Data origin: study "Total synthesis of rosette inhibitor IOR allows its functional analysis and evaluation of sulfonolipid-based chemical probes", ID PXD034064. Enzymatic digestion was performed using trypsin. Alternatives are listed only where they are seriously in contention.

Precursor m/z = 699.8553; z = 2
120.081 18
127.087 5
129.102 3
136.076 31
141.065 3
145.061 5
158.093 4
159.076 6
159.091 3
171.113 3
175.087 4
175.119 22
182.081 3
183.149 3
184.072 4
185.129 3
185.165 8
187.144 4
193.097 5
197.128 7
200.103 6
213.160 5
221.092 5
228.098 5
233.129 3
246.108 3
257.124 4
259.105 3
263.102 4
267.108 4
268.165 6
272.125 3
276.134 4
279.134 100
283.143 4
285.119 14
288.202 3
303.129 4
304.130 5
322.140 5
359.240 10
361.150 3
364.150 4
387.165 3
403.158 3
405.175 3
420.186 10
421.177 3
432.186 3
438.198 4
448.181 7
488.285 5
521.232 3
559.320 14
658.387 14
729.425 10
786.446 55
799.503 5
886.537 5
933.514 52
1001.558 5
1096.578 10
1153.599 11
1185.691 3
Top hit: SGTGYFGAVAEALR, very strong
Modifications: none; Molecular formula: C62H95N17O20; Theoretical neutral mass: 1397.6939 Da; Intensity explained: 58%; Backbone bonds with an ion: 12 of 13; Order not shown by the fragments: S1-G2
Annotated peaks:
120.081 18 imm F
127.087 5 ?
129.102 3 ?
136.076 31 imm Y
141.065 3 int GT-H2O
145.061 5 b2
158.093 4 y1-NH3
159.076 6 int GT
159.091 3 ?
171.113 3 int AV
175.087 4 ?
175.119 22 y1
182.081 3 ?
183.149 3 ?
184.072 4 ?
185.129 3 int AL
185.165 8 ?
187.144 4 ?
193.097 5 int GY-CO
197.128 7 ?
200.103 6 ?
213.160 5 ?
221.092 5 int GY
228.098 5 b3-H2O
233.129 3 ?
246.108 3 b3
257.124 4 ?
259.105 3 ?
263.102 4 ?
267.108 4 ?
268.165 6 ?
272.125 3 int AEA
276.134 4 int FGA
279.134 100 ?
283.143 4 ?
285.119 14 b4-H2O
288.202 3 y2
303.129 4 b4
304.130 5 int TGY-H2O
322.140 5 int TGY
359.240 10 y3
361.150 3 ?
364.150 4 ?
387.165 3 ?
403.158 3 ?
405.175 3 ?
420.186 10 ?
421.177 3 ?
432.186 3 ?
438.198 4 ?
448.181 7 b5-H2O
488.285 5 y4
521.232 3 ?
559.320 14 y5
658.387 14 y6
729.425 10 y7
786.446 55 y8
799.503 5 ?
886.537 5 ?
933.514 52 y9
1001.558 5 ?
1096.578 10 y10
1153.599 11 y11
1185.691 3 ?
Likely also present: LTALDSPLITTVR/2 at m/z 700.41, with 799.503: y7, 886.537: y8, 1001.558: y9, 1185.691: y11